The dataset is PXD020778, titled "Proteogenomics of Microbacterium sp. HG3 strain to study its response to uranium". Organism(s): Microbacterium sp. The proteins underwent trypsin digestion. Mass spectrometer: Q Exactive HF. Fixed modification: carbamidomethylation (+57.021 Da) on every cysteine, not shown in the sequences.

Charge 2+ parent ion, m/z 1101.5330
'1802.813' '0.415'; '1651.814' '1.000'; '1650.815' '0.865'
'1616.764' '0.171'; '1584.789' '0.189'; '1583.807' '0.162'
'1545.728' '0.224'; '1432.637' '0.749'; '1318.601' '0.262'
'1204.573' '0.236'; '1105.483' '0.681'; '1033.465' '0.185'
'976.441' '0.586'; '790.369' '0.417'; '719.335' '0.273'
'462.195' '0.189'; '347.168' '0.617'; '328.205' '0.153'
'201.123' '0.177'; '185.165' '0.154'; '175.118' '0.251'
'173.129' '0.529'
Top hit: TVAQGEALNNVEWASAVDGDR (confidence 0.90)
Modifications: none
Molecular formula: C92H144N28O35
Calculated monoisotopic mass: 2201.0349 Da
Precursor mass error: +7.5 ppm
Matched intensity: 68%
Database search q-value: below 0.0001
Residues whose order the peaks leave open: T1-V2, A3-Q4, G5-E6, S15-V17, G19-D20
Assigned peaks: 175.118: y1, 347.168: y3, 462.195: y4, 719.335: y7, 790.369: y8, 976.441: y9, 1105.483: y10, 1204.573: y11, 1318.601: y12, 1432.637: y13, 1545.728: y14, 1616.764: y15, 1802.813: y17, 201.123: b2, 173.129: a2